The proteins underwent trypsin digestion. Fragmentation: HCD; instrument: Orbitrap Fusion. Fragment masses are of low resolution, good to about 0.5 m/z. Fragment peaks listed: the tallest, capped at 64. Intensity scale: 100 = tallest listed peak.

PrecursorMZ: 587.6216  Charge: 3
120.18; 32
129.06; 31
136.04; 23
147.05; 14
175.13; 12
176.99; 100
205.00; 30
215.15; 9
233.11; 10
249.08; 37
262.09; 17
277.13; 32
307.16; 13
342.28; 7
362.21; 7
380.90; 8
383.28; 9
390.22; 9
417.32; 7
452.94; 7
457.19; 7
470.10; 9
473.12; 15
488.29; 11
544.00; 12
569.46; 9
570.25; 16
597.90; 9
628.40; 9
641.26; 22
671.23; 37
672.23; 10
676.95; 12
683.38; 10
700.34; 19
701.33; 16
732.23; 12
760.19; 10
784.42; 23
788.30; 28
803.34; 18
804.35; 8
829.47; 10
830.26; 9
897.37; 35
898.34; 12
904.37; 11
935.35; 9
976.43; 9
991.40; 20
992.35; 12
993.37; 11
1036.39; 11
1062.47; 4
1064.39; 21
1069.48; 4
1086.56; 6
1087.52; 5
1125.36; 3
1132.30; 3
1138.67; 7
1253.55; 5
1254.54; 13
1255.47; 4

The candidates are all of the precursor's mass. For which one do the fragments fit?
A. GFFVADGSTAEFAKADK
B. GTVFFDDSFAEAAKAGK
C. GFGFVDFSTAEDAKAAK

Option C, GFGFVDFSTAEDAKAAK. Looking at matched b and y ions, we get 3 for A, 2 for B and 14 for C.

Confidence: 0.99
Ion assignments: 120.18 [immonium F], 129.06 [y1-H2O], 147.05 [y1], 176.99 [a2], 205.00 [b2], 262.09 [b3], 417.32 [y4], 452.94 [y9^2+], 488.29 [y5], 570.25 [y11^2+], 628.40 [b12-H2O^2+], 676.95 [y13^2+], 732.23 [y7], 803.34 [y8], 804.35 [y8 M+1], 904.37 [y9], 991.40 [y10], 992.35 [y10 M+1], 1138.67 [y11], 1253.55 [y12]